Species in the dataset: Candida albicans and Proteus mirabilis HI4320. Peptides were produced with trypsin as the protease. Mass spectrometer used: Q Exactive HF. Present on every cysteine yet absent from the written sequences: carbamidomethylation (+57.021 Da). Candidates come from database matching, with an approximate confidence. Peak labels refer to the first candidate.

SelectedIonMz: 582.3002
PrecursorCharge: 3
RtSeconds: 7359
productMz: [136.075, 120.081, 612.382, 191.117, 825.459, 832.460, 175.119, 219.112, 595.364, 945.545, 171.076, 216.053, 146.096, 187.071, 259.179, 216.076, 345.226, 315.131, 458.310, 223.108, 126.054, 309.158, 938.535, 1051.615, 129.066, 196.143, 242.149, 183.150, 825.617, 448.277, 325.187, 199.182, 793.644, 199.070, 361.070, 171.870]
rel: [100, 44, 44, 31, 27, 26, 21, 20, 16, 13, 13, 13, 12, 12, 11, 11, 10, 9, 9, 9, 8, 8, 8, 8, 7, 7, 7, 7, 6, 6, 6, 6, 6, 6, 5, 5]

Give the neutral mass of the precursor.
1743.879 Da, i.e. (m/z − 1.00728) × 3.

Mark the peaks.
175.119 (y1 +R), 345.226 (y3 +GL), 458.310 (y4 +L), 595.364 (y5 +H), 825.459 (y7 +TE), 938.535 (y8 +I), 1051.615 (y9 +L), 199.070 (b2-H2O), 315.131 (int(GEQ)), 136.075 (Y immonium)

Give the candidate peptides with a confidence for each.
- ESYGEQLITEHLGLR	almost certain

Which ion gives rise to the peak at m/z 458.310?
Peak at m/z 458.310, assigned y4: the last 4 residues (LGLR), charge 1+.